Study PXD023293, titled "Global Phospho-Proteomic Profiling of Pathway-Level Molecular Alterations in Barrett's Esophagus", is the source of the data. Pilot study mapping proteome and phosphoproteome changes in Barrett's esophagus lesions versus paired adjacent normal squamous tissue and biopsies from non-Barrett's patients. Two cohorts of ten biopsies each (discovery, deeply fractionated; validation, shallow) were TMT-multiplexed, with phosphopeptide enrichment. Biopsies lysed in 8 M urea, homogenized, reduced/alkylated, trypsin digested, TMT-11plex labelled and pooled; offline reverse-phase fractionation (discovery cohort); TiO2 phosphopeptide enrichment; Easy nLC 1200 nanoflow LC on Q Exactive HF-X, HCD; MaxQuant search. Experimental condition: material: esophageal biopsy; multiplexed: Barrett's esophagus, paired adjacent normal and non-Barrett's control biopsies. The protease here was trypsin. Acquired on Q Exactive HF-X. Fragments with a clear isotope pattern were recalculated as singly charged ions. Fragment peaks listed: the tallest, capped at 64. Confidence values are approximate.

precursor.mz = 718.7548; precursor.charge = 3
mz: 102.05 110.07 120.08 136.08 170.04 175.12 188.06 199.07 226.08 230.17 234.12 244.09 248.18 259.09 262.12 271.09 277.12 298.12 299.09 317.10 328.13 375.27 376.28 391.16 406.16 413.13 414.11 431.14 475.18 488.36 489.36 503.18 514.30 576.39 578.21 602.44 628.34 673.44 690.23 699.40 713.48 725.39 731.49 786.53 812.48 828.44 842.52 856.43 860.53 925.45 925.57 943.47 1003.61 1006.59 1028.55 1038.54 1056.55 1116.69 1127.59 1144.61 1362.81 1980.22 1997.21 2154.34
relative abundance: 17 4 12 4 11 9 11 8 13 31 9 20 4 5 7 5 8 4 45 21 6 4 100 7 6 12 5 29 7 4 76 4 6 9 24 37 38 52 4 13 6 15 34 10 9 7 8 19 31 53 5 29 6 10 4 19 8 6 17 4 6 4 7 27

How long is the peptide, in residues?
Length: 15 residues.

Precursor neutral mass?
2153.243 Da, calculated as (m/z − 1.00728) × 3.

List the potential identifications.
- [TMT6plex]-FHNPMSIAQILPSLK[TMT6plex] (confidence 0.99)

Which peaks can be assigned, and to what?
y1: 376.28
y2: 489.36
y3: 576.39
y4: 673.44
y5: 786.53
b2: 514.30
b3: 628.34
b4: 725.39
b5: 856.43
b6: 943.47
b7: 1056.55
b8: 1127.59
b6-H2O: 925.45
b7-H2O: 1038.54
a5: 828.44
a7: 1028.55
Imm-H: 110.07
Imm-F: 120.08
intact tag: 230.17

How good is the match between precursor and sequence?
Using the theoretical m/z of 718.7552, one obtains an error of -0.5 ppm.

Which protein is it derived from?
Cobalamin binding intrinsic factor (CBLIF, P27352), residues 262 to 276.